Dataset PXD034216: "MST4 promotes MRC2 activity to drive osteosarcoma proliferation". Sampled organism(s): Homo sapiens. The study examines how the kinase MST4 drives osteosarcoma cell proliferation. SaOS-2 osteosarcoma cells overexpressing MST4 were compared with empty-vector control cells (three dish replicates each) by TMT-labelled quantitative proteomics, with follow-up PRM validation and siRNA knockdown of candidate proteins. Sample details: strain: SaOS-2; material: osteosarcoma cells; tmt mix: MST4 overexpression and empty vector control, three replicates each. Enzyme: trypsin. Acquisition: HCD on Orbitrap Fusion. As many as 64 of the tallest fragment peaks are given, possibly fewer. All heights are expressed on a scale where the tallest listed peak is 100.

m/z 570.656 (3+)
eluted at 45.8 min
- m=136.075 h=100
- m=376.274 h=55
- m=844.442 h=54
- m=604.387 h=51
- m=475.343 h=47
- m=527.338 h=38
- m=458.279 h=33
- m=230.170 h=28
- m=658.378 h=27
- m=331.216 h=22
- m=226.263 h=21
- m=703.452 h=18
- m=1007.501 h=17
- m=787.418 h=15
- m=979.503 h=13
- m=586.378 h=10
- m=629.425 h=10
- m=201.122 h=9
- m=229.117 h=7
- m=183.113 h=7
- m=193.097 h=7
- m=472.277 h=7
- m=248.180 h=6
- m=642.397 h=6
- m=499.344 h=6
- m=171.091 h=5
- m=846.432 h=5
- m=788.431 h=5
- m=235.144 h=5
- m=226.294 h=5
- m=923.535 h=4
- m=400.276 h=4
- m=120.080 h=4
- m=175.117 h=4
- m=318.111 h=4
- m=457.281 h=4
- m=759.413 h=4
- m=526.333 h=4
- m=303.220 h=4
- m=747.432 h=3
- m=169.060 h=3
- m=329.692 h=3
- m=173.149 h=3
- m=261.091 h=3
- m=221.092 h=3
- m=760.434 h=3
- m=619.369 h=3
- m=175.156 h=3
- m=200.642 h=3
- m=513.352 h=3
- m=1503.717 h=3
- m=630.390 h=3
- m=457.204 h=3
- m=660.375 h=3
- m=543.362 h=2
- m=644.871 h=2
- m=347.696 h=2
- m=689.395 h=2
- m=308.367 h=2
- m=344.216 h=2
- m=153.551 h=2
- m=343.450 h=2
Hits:
- [+229.1629]-TPVMEGYVEVK[+229.1629] - 99%
Elemental formula: C72[13C]8H130N14[15N]2O22S
Matched intensity: 74%
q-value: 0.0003
Protein: Lysyl oxidase homolog 2 (LOXL2, Q9Y4K0)
Location: 199-209
Protein's organism: Homo sapiens
Observed mass: 1708.946 Da
Assigned peaks:
y1+ 376.274
y2+ 475.343
y3+ 604.387
y4+ 703.452
y6+ 923.535
b1+ 331.216
b3+ 527.338
b4+ 658.378
b5+ 787.418
b6+ 844.442
b7+ 1007.501
y3-H2O+ 586.378
a1+ 303.220
a2+ 400.276
a3+ 499.344
a7+ 979.503
int GY-CO 193.097
int VE-CO 201.122
int GY 221.092
int VE 229.117
int ME 261.091
int MEG 318.111
immonium Y 136.075
tag ion 230.170